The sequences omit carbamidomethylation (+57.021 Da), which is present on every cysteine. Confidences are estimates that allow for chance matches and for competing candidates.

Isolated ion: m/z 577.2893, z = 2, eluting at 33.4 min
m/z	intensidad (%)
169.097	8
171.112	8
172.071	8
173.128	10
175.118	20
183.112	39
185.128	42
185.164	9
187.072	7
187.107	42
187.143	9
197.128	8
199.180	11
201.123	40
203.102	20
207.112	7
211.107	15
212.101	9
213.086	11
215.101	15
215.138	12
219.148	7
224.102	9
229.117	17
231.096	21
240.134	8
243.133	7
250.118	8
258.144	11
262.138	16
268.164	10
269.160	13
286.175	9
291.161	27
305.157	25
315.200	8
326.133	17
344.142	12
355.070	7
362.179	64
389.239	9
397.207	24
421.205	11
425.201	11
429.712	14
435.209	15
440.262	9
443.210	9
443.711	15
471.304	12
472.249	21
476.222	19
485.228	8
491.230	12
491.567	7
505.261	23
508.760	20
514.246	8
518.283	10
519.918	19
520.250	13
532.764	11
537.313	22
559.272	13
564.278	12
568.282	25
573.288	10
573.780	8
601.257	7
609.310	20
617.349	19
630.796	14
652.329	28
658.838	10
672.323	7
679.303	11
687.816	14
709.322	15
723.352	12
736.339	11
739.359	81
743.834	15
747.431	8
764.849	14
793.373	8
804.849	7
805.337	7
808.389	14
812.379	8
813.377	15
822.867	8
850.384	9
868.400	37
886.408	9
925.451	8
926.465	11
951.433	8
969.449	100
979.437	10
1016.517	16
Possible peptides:
1. ALTELGSFCR: strong, 90%
Mods: only the fixed ones; Mass error: +3.7 ppm; Explained intensity: 27%; Bonds covered: 4 of 9; Species: Phaeodactylum tricornutum; Neutral mass: 1152.564 Da; Stretches of unproven order: A1-L2, L5-C9
Peak identities: 175.118 -> y1, 739.359 -> y6, 868.400 -> y7, 969.449 -> y8, 485.228 -> y8++, 185.128 -> b2, 286.175 -> b3, 979.437 -> b9, 850.384 -> y7-H2O, 951.433 -> y8-H2O, 476.222 -> y8-H2O++, 532.764 -> y9-H2O++, 268.164 -> b3-H2O, 397.207 -> b4-H2O, 568.282 -> prec-H2O++, 240.134 -> internal-LGS-H2O, 258.144 -> internal-LGS

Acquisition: The sample was taken from Phaeodactylum tricornutum. Sample details: material: cells. Proteolytic enzyme: trypsin. The instrument in this experiment was Q Exactive Plus.